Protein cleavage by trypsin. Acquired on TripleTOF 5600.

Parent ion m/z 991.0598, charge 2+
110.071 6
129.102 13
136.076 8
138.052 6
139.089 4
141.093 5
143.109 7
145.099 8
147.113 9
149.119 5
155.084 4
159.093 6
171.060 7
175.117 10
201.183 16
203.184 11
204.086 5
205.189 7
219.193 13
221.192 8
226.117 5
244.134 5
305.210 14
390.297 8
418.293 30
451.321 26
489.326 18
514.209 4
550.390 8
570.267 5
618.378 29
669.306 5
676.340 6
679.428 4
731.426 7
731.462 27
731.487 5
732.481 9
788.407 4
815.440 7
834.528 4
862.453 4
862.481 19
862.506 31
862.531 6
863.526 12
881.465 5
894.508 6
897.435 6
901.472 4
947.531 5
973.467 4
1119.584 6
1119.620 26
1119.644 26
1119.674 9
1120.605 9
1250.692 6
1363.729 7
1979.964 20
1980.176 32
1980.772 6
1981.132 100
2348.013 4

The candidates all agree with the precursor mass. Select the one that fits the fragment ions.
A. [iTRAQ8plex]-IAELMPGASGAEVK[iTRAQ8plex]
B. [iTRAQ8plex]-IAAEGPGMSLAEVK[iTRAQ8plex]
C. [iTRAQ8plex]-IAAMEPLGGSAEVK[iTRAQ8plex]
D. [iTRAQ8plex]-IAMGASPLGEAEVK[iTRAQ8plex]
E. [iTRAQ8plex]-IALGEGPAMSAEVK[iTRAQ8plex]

Option A.

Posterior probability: 99%
Interpreted peaks:
226.12  PGA internal
305.21  whole tag
390.30  a1
418.29  b1
451.32  y1
489.33  b2
550.39  y2
618.38  b3
679.43  y3
731.46  b4
862.51  b5
894.51  y6
947.53  y7-H2O
1119.62  y9
1250.69  y10
1363.73  y11
1981.13  p